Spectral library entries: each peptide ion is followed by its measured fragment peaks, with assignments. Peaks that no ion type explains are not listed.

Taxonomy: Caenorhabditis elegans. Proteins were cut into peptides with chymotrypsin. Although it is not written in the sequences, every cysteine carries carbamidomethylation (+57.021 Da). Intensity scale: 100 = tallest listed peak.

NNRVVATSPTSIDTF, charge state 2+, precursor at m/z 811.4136
166.086 [31] = y1;
171.113 [13] = internal-VA;
173.129 [15] = internal-SI-CO;
181.097 [15] = internal-PT-H2O;
189.087 [24] = internal-TS;
199.108 [15] = internal-PT;
201.124 [22] = internal-SI;
217.082 [37] = internal-DT;
267.134 [31] = y2;
286.140 [18] = internal-TSP;
316.151 [15] = internal-SID;
364.151 [28] = y3-H2O;
385.197 [13] = b3;
484.264 [17] = b4;
514.252 [19] = internal-PTSID;
555.338 [23] = a5;
583.333 [35] = b5;
626.372 [12] = a6;
654.370 [23] = b6;
727.422 [16] = a7;
737.408 [17] = b7-H2O;
755.417 [41] = b7;
814.456 [26] = a8;
824.442 [26] = b8-H2O;
842.449 [100] = b8;
1012.555 [16] = a10;
1022.540 [12] = b10-H2O;
1040.550 [18] = b10;
1099.587 [32] = a11;
1109.573 [43] = b11-H2O;
1127.582 [27] = b11;
1212.671 [43] = a12;
1240.661 [13] = b12;
1355.698 [23] = b13
ID confidence: 99%

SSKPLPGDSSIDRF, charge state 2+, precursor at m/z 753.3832
166.086 [3] = y1;
183.149 [13] = internal-PL-CO;
211.145 [5] = internal-PL;
216.135 [12] = internal-SK;
270.109 [5] = internal-PGD;
285.156 [5] = b3-H2O;
322.188 [17] = y2;
339.240 [5] = internal-KPL;
382.209 [3] = b4-H2O;
400.221 [4] = b4;
666.351 [4] = y12²⁺;
724.364 [28] = y6;
839.391 [4] = y7;
896.412 [9] = y8;
976.439 [5] = y9-NH3;
993.465 [100] = y9;
1106.548 [12] = y10;
1186.583 [5] = y11-NH3;
1203.601 [95] = y11
ID confidence: 99%